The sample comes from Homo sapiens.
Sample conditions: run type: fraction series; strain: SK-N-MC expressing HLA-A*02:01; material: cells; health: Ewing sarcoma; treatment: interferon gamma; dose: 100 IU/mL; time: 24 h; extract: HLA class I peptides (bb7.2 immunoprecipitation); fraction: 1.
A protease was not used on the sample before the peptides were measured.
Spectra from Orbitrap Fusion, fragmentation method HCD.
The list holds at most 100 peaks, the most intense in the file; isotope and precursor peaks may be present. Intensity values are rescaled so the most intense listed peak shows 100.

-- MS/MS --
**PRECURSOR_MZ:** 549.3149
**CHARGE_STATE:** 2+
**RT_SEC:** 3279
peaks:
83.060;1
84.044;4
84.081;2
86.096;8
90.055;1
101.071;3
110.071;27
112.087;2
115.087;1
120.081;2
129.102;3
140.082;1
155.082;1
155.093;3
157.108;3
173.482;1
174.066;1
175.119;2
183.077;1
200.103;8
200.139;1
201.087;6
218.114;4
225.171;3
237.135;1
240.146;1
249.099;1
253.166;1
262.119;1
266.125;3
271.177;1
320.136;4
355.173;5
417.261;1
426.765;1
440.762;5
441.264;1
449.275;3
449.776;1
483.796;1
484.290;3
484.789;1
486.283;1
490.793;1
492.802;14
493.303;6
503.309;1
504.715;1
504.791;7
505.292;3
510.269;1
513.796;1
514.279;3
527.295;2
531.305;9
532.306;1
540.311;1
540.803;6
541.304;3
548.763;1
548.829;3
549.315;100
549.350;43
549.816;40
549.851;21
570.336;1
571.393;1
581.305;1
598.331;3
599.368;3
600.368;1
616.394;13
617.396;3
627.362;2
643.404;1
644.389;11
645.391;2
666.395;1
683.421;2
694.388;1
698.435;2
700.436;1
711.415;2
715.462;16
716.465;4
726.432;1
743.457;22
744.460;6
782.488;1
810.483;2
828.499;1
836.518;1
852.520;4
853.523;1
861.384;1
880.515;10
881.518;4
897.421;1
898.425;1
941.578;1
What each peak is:
84.04	immonium Q-NH3
86.10	immonium L/I
90.06	y1
101.07	immonium Q
110.07	immonium H
112.09	immonium R-NH3
120.08	immonium F
200.10	y2-H2O
201.09	y2-NH3
218.11	y2
237.14	internal VH
253.17	b2-NH3
262.12	internal FN
266.13	internal HQ
355.17	y3
417.26	b3
440.76	b7^2
441.26	b7^2 isotope
503.31	a4
504.79	b8^2
505.29	b8^2 isotope
514.28	b4-NH3
531.31	b4
532.31	b4 isotope
540.31	precursor-H2O^2
540.80	precursor-NH3^2
541.30	precursor-NH3^2 isotope
549.32	precursor^2
549.82	precursor^2 isotope
616.39	a5
617.40	a5 isotope
627.36	b5-NH3
644.39	b5
645.39	b5 isotope
715.46	a6
716.47	a6 isotope
726.43	b6-NH3
743.46	b6
744.46	b6 isotope
852.52	a7
853.52	a7 isotope
880.52	b7
881.52	b7 isotope
First choice: RLFNLVHQA
Posterior probability: 0.99
Mods: none | Molecular formula: C50H80N16O12 | Precursor mass error: +1.0 ppm | Intensity explained: 69% | Backbone bonds with an ion: 6 of 8 | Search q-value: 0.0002 | Precursor neutral mass: 1096.615 Da | Order not fixed by the main ion series: R1-F3